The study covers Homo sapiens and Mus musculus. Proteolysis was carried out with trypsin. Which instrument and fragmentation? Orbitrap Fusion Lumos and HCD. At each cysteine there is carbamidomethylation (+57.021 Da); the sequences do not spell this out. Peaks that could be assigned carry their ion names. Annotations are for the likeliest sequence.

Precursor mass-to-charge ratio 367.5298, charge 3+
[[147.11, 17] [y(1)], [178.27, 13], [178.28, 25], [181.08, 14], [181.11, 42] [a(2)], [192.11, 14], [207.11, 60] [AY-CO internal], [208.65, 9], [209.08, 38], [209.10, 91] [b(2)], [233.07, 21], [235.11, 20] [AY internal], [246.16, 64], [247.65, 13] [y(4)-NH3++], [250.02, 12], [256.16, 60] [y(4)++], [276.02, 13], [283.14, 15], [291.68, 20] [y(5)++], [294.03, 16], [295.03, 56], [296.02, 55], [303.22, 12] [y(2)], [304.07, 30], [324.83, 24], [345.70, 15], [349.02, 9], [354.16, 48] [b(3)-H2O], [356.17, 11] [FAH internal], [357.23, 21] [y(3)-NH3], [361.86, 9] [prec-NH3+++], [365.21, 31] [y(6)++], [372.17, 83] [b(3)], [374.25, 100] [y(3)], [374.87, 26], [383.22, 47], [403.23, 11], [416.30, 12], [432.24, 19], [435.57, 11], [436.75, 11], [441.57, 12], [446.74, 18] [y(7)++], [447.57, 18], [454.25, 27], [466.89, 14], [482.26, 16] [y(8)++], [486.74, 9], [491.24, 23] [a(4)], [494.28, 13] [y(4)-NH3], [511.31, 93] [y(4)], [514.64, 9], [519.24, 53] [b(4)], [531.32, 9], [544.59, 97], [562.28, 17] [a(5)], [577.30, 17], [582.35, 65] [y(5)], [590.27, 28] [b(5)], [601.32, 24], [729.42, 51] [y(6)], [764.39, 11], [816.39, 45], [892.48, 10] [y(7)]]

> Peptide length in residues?
It contains 9 residues.

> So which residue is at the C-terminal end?
Residue: lysine (K).

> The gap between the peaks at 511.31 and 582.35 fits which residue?
For a gap of 71.04, the match is alanine (A), with residue mass 71.04.

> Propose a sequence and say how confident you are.
HAYFAHARK
How sure: 0.99
Close rivals: nothing close

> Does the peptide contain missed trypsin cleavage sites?
1 missed, following R8.

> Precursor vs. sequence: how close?
Calculated m/z: 367.5298; error: 0.0 ppm.

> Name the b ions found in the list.
b2, b3, b4 and b5.

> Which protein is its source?
Crooked neck-like protein 1 (CRNKL1, Q9BZJ0, Homo sapiens), residues 389 to 397; number of other genes with the same peptide: 1.